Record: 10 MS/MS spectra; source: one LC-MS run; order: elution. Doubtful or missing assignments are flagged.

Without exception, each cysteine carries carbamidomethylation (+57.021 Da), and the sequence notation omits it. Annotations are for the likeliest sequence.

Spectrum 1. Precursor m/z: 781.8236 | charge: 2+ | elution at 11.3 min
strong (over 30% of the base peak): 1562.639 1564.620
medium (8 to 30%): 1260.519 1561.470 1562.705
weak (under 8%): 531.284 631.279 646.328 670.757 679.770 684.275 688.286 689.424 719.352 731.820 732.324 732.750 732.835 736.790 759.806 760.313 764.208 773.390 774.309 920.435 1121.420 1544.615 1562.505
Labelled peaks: 1562.64 is prec, 1260.52 is y9, 732.84 is prec-H3PO4(2+), 920.44 is y7, 531.28 is y4, 646.33 is y5
Match: TSNPY(ph)HHDQLDR
Confidence: 90%
Lower-ranked matches: none in contention
Error: +1.0 ppm
Intensity explained: 57%
Backbone bonds with an ion: 4 of 11
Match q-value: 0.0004
Species: Homo sapiens
Observed mass: 1561.633 Da

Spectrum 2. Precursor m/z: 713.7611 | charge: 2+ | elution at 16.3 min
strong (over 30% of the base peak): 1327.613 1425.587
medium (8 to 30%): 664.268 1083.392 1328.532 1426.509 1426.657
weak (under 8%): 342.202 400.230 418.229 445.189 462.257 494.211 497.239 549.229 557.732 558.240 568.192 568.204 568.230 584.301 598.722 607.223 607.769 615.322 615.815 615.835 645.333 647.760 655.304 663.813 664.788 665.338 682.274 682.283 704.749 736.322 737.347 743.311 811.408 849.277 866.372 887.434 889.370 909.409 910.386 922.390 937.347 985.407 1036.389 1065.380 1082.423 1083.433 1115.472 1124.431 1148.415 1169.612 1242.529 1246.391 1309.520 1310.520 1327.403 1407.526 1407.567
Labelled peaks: 704.75 is prec-H2O(2+), 736.32 is y6, 1083.43 is y9 isotope, 1082.42 is y9, 922.39 is y8, 568.23 is y4, 1065.38 is y9-NH3, 1246.39 is y10-NH3
Match: YT(ph)CGEAPDYDR
Confidence: 90%
Lower-ranked matches: none in contention
Error: +11.8 ppm
Intensity explained: 5%
Backbone bonds with an ion: 4 of 10
Species: Homo sapiens
Observed mass: 1425.508 Da

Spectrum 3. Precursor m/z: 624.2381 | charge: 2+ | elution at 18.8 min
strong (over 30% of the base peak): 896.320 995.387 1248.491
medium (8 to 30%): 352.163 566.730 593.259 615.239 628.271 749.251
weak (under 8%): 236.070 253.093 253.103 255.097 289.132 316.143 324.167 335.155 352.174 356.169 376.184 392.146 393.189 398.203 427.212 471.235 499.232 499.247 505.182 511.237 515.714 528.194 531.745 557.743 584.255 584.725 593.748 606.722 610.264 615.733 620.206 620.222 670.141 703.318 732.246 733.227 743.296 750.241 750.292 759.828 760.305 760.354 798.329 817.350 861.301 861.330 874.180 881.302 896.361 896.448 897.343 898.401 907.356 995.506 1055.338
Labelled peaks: 896.32 is y6, 995.39 is y7, 615.24 is prec-H2O(2+), 352.16 is b3, 749.25 is y5, 566.73 is y8(2+), 628.27 is b5, 253.09 is b2, 505.18 is y3, 499.23 is b4, 620.21 is y4, 615.73 is prec-NH3(2+), 743.30 is b6, 324.17 is a3, 392.15 is internal FED, 376.18 is internal VFE, 610.26 is b5-H2O, 1055.34 is b8-H2O, 471.24 is a4
Match: DHVFEDSY(ph)R
Confidence: 99%
Lower-ranked matches: none in contention
Error: -3.2 ppm
Intensity explained: 47%
Backbone bonds with an ion: 6 of 8
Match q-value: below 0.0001
Species: Homo sapiens
Observed mass: 1246.462 Da

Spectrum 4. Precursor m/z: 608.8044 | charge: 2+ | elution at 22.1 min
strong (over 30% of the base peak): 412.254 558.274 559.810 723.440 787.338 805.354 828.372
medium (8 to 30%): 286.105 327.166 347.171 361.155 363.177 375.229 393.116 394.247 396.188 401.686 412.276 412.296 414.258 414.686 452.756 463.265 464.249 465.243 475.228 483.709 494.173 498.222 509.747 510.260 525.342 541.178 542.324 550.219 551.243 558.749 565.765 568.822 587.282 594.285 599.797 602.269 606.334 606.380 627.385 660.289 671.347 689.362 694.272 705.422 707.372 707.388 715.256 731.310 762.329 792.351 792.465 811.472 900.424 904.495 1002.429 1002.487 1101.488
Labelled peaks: 412.25 is y4, 558.27 is y10(2+), 805.35 is b7, 559.81 is prec-H3PO4(2+), 723.44 is y7, 787.34 is b7-H2O, 327.17 is b3, 599.80 is prec-H2O(2+), 393.12 is internal PQS(ph), 705.42 is y7-H2O, 494.17 is b4, 594.29 is b6-H3PO4, 707.37 is b7-H3PO4, 509.75 is y9(2+), 394.25 is y4-H2O, 396.19 is b4-H3PO4, 792.47 is y8-H3PO4, 525.34 is y5
Match: TPQS(ph)PTLPPAK
Confidence: 99%
Lower-ranked matches: none in contention
Error: +3.4 ppm
Intensity explained: 44%
Backbone bonds with an ion: 6 of 10
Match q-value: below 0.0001
Species: Homo sapiens
Observed mass: 1215.594 Da

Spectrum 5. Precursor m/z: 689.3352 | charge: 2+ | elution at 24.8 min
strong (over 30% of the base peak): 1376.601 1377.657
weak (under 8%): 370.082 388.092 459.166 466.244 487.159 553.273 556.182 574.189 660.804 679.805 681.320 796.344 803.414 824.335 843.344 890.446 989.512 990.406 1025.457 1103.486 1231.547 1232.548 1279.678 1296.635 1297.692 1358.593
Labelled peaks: 1377.66 is prec, 1232.55 is b9 isotope, 1231.55 is b9, 990.41 is b7, 1103.49 is b8, 843.34 is b6
Match: RVQSY(ph)EFLQK
Confidence: 85%
Lower-ranked matches: none in contention
Error: +5.0 ppm
Intensity explained: 46%
Backbone bonds with an ion: 4 of 9
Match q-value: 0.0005
Species: Homo sapiens
Observed mass: 1376.656 Da

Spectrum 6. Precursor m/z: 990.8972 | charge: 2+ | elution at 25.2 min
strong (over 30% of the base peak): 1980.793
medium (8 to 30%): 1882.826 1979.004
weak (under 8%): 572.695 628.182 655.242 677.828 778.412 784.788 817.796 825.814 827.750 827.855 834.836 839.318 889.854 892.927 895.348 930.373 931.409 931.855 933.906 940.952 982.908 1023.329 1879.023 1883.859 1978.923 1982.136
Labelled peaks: none
Match: not identified
Observed mass: 1979.780 Da

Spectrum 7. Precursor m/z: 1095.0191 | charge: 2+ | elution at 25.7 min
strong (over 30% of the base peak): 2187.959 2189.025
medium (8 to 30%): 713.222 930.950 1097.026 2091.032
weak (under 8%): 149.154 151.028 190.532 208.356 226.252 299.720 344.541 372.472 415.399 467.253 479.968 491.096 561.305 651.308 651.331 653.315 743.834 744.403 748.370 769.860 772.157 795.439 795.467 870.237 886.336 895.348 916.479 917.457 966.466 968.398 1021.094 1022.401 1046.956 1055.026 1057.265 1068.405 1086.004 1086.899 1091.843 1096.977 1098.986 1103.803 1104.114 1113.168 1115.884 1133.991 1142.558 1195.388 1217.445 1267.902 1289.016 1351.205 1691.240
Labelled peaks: 2189.03 is prec, 930.95 is y20(2+), 651.31 is b8, 769.86 is y16(2+), 1086.00 is prec-H2O(2+), 966.47 is y21(2+), 748.37 is b9, 795.44 is y9, 1142.56 is b13
Match: GEAAPGPAPPAPEAT(ph)PPPASAAGK
Confidence: 90%
Lower-ranked matches: none in contention
Error: +1.6 ppm
Intensity explained: 33%
Backbone bonds with an ion: 6 of 23
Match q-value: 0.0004
Species: Homo sapiens
Observed mass: 2188.024 Da

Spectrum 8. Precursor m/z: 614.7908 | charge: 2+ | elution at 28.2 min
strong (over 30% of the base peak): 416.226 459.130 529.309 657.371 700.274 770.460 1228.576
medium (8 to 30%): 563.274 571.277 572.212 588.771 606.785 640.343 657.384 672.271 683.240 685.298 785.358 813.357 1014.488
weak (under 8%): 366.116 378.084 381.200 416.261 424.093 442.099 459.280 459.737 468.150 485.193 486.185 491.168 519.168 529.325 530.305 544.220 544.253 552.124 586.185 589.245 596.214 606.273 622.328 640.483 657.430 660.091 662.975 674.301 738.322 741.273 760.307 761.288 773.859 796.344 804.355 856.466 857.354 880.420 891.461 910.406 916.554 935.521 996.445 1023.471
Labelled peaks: 1228.58 is prec, 416.23 is y4, 657.37 is y6, 529.31 is y5, 459.13 is b3, 770.46 is y7, 700.27 is b5, 572.21 is b4, 813.36 is b6, 640.34 is y6-NH3, 571.28 is y9(2+), 785.36 is a6, 683.24 is b5-NH3, 544.22 is a4, 606.27 is prec-NH3(2+), 442.10 is b3-NH3
Match: SQY(ph)LQLGPSR
Confidence: 99%
Lower-ranked matches: none in contention
Error: +1.7 ppm
Intensity explained: 62%
Backbone bonds with an ion: 5 of 9
Species: Homo sapiens
Observed mass: 1227.567 Da

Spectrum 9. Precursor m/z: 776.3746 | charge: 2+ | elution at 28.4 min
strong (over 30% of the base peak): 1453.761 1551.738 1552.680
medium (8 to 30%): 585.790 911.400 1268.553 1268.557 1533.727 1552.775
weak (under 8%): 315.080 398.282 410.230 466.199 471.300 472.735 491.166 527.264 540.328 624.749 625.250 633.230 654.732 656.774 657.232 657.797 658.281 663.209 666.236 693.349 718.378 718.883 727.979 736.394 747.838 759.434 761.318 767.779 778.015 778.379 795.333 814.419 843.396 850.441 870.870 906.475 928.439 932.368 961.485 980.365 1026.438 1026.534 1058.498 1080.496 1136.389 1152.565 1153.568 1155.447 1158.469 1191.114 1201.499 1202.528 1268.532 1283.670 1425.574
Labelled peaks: 1551.74 is prec, 1268.55 is y11, 585.79 is y11-H3PO4(2+), 911.40 is y8, 1283.67 is y12-H3PO4, 471.30 is y4, 1026.44 is y9, 928.44 is y9-H3PO4, 540.33 is y5-H3PO4, 1155.45 is y10
Match: GILLEDGSES(ph)PAKR
Confidence: 85%
Lower-ranked matches: none in contention
Error: +0.3 ppm
Intensity explained: 33%
Backbone bonds with an ion: 5 of 13
Species: Homo sapiens
Observed mass: 1550.735 Da

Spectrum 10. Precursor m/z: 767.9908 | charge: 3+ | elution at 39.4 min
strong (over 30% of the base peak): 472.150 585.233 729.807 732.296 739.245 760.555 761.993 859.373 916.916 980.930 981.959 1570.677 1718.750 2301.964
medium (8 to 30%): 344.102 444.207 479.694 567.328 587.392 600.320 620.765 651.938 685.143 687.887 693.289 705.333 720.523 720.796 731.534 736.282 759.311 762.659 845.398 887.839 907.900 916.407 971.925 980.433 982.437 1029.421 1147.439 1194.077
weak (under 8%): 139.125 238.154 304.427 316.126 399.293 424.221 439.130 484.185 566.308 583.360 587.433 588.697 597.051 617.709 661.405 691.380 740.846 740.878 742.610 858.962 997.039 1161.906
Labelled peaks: 2301.96 is prec, 1570.68 is y15, 585.23 is b4, 472.15 is b3, 761.99 is prec-H2O(3+), 980.93 is y18(2+) isotope, 859.37 is y16(2+), 732.30 is b5, 971.93 is y18-NH3(2+), 980.43 is y18(2+), 1029.42 is b8-NH3, 845.40 is b6
Match: Y(ph)VELFLNSTAGASGGAY(ph)EHR
Confidence: 85%
Lower-ranked matches: none in contention
Error: +0.1 ppm
Intensity explained: 38%
Backbone bonds with an ion: 5 of 19
Species: Homo sapiens
Observed mass: 2300.951 Da

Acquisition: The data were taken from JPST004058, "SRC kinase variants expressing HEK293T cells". In terms of species, the sample is from Homo sapiens. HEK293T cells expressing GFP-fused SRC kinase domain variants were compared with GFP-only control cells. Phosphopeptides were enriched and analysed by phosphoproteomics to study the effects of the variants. The sample: strain: HEK293T; material: cell lysate; extract: TiO2 phosphopeptide enrichment. Proteins were cut into peptides with trypsin.